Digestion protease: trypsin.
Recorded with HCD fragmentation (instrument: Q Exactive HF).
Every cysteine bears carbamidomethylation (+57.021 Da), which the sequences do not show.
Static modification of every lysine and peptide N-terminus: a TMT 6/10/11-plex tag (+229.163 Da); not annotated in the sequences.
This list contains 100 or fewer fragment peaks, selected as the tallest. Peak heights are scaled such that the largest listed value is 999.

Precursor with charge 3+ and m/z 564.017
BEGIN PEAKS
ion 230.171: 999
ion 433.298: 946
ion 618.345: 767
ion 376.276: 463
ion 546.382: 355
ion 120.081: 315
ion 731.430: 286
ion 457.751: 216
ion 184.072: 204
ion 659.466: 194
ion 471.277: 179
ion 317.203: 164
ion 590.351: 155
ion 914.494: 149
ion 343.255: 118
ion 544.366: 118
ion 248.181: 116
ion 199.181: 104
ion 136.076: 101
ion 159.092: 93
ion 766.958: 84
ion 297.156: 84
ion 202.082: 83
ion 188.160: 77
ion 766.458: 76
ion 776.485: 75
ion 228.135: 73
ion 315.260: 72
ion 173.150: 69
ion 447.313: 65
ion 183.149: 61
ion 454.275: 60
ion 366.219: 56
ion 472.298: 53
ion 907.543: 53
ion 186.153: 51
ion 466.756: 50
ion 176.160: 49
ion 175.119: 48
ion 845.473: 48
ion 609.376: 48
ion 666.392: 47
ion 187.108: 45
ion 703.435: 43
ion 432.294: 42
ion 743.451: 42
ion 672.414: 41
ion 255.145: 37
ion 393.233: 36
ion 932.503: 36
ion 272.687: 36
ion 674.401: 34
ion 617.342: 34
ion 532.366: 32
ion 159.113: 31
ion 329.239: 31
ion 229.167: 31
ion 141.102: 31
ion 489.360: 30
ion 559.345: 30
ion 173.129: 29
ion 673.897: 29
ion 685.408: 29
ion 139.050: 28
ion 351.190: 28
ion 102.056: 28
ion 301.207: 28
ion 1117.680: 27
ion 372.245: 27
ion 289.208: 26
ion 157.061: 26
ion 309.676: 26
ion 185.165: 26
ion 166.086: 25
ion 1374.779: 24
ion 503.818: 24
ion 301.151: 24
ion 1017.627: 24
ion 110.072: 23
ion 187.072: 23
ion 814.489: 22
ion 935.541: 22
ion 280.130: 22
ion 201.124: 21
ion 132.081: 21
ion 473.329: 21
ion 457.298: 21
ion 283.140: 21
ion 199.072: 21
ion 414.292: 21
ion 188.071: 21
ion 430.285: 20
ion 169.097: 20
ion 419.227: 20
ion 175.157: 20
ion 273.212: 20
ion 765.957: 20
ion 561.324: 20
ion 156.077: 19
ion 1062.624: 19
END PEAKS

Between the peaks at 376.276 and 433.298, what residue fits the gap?
The distance between the peaks is 57.022, which fits the residue mass of glycine (G), 57.021.

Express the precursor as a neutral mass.
Take the m/z, subtract 1.00728, multiply what remains by 3, and you get 1689.029 Da.

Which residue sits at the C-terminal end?
Lysine, K.

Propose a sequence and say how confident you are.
{"SPGFINSVLIGK": "99%"}

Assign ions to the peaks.
mz,ion
376.276,y1
433.298,y2
546.382,y3
659.466,y4
317.203,b1
471.277,b3
618.345,b4
731.430,b5
845.473,b6
932.503,b7
914.494,b7-H2O
289.208,a1
590.351,a4
703.435,a5
159.113,internal SV-CO
169.097,internal SV-H2O
184.072,internal NS-H2O
187.108,internal SV
202.082,internal NS
228.135,internal IN
283.140,internal NSV-H2O
301.151,internal NSV
120.081,immonium F
230.171,tag ion

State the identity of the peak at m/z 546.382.
The annotation at m/z 546.382 is y3, which stands for the last 3 residues (IGK), charge 1+.

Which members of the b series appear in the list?
b1, b3, b4, b5, b6 and b7.

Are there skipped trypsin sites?
None.